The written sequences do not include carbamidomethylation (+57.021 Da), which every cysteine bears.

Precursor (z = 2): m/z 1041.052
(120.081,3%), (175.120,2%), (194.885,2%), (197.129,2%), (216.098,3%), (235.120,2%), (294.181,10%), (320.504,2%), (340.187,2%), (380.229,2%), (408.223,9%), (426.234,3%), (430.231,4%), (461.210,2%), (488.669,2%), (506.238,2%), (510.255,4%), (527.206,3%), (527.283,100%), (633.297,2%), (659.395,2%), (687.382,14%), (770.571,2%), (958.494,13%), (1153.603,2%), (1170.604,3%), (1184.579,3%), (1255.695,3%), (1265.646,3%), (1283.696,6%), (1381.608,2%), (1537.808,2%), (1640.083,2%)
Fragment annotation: y4 = 430.231 | y5 = 527.283 | b4 = 506.238 | b8 = 958.494 | b10 = 1184.579 | y2-18 = 216.098 | y5-17 = 510.255 | internal-PV = 197.129 | internal-PH = 235.120 | internal-PPV = 294.181 | internal-PEL = 340.187 | internal-PPVN = 408.223 | internal-PHPELL = 687.382
First choice: [+43.0058]-LDPHPELLPELGSLPPVNT
Confidence: doubtful
Neutral mass: 2080.089 Da

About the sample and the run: Organism: Homo sapiens. Experimental condition: strain: MCF7; material: whole cell lysate; extract: affinity pull-down on immobilised UNC0965 (biotinylated UNC0638). Proteolysis was carried out with trypsin. Acquisition was done on Q Exactive. Where isotope peaks gave a fragment's charge, it was converted to its singly charged m/z.